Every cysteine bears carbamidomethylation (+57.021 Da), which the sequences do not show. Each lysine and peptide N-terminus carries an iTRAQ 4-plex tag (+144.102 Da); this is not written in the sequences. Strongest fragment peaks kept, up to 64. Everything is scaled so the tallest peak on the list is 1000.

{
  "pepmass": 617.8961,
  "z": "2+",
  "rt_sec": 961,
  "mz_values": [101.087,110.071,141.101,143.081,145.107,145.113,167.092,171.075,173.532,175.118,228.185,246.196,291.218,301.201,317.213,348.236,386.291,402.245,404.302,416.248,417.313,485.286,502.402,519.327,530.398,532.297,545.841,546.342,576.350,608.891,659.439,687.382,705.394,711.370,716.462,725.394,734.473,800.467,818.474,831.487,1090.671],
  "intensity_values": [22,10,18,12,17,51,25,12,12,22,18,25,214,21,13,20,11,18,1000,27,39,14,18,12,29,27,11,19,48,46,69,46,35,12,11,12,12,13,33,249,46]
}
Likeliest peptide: KLEGDLK (very low) / KLEGDIK (very low) / KIEGDLK (very low)
The sequence fits with Ile and with Leu.
Precursor neutral mass: 1233.778 Da
Matched peaks (first sequence): 404.302 = y2, 831.487 = b5, 291.218 = y1, 659.439 = b3, 576.350 = y4, 608.891 = precursor-H2O++, 687.382 = y5-H2O, 417.313 = b1, 705.394 = y5, 818.474 = y6, 530.398 = b2, 416.248 = b5++, 502.402 = a2, 800.467 = y6-H2O, 519.327 = y3, 386.291 = y2-H2O, 716.462 = b4

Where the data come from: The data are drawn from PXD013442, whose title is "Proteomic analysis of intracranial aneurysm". Origin (species): Homo sapiens. Recorded for this sample: material: brain vessel tissue; groups in itraq mix: control and three intracranial aneurysm subgroups (pooled). The protease used was trypsin. Acquisition details: instrument LTQ Orbitrap, fragmentation HCD.